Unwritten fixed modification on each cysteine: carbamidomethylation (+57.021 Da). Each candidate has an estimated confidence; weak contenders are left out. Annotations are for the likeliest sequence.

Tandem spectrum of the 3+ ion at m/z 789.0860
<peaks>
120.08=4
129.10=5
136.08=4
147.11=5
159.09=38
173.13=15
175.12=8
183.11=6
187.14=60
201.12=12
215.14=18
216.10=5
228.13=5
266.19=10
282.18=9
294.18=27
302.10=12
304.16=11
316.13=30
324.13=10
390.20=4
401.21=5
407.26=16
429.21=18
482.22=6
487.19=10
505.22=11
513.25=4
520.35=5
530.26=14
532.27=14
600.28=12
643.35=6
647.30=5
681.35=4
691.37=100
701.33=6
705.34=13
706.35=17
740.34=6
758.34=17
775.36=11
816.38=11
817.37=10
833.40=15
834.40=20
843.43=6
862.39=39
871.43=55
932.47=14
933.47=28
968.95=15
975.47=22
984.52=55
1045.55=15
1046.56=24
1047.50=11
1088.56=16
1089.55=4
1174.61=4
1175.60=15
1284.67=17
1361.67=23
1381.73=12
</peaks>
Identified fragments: 175.12 (y1) | 304.16 (y2) | 532.27 (y4) | 647.30 (y5) | 775.36 (y6) | 862.39 (y7) | 975.47 (y8) | 1088.56 (y9) | 1284.67 (y11) | 1381.73 (y12) | 691.37 (y12^2) | 324.13 (b3) | 487.19 (b4) | 600.28 (b5) | 701.33 (b6) | 758.34 (b7) | 871.43 (b8) | 984.52 (b9) | 740.34 (b7-18) | 173.13 (internal LS-28) | 183.11 (internal LS-18) | 187.14 (internal LT-28) | 201.12 (internal LS) | 215.14 (internal LT) | 294.18 (internal PPV) | 407.26 (internal LPPV) | 520.35 (internal PPVIL) | 136.08 (imm(Y))
Possible peptides:
#1 DAHYLTGLLPPVILSQDVQ[Deamidated]ER	0.98
Elemental formula: C106H169N27O34 | Calculated monoisotopic mass: 2364.2325 Da | Intensity explained: 57% | Bond coverage: 16 of 20 | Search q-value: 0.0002 | Source protein: NADP-dependent malic enzyme 2 (NADP-ME2, Q9LYG3) | Measured neutral mass: 2364.236 Da

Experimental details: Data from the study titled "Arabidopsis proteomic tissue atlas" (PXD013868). The sample material stems from Arabidopsis thaliana. Recorded for this sample: strain: Columbia-0; genotype: wild type. The proteins underwent trypsin digestion. Acquisition: HCD on Q Exactive HF.